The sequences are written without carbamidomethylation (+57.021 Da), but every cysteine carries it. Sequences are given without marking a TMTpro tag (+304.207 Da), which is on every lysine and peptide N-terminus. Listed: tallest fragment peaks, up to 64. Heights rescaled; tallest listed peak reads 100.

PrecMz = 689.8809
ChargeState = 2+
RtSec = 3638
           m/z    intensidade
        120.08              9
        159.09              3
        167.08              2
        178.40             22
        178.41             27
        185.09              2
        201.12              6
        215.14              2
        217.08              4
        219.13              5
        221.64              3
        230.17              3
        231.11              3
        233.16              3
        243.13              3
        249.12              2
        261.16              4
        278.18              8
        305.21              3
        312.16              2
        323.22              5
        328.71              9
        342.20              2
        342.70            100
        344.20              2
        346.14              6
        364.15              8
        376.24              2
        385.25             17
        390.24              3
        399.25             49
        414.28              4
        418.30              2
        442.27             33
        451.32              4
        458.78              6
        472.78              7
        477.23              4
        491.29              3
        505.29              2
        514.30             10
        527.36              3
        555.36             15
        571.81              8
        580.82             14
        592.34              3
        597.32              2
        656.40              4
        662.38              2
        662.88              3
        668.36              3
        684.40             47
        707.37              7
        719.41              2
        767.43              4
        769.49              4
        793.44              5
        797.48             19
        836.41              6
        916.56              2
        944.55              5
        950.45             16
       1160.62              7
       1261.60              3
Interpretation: HIEIFTDLS
Certainty: 0.98
Elemental formula: C57[13C]7H100N12[15N]2O19
Precursor error: +0.6 ppm
Backbone bonds with an ion: 6 of 8
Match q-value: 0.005
Organism: Homo sapiens
Observed mass: 1377.747 Da
Interpreted peaks: y2 = 219.13, b1 = 442.27, b2 = 555.36, b3 = 684.40, b4 = 797.48, b4(2+) = 399.25, b5 = 944.55, b5(2+) = 472.78, b7 = 1160.62, b7(2+) = 580.82, y2-18 = 201.12, b4-18(2+) = 390.24, b6-18(2+) = 514.30, b7-18(2+) = 571.81, a1 = 414.28, a2 = 527.36, a3 = 656.40, a4 = 769.49, a5 = 916.56, internal IE-28 = 215.14, internal TD = 217.08, internal FT-18 = 231.11, internal IF-28 = 233.16, internal IE = 243.13, internal FT = 249.12, internal IF = 261.16, internal FTD-18 = 346.14, internal FTD = 364.15, internal IFTD = 477.23, F immonium = 120.08, cleaved tag = 305.21

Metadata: The specimen is from Homo sapiens. The sample: strain: HCT116; material: cell lysate; extract: soluble fraction after 48-58 °C heat gradient; multiplexed treatments: water control, O-acetyl-ADP-ribose, ADP-ribose, nicotinamide, NAD, AMP (1 mM each). The enzyme used for digestion was trypsin. The mass spectrometer used was Orbitrap Fusion Lumos, with HCD as the fragmentation method.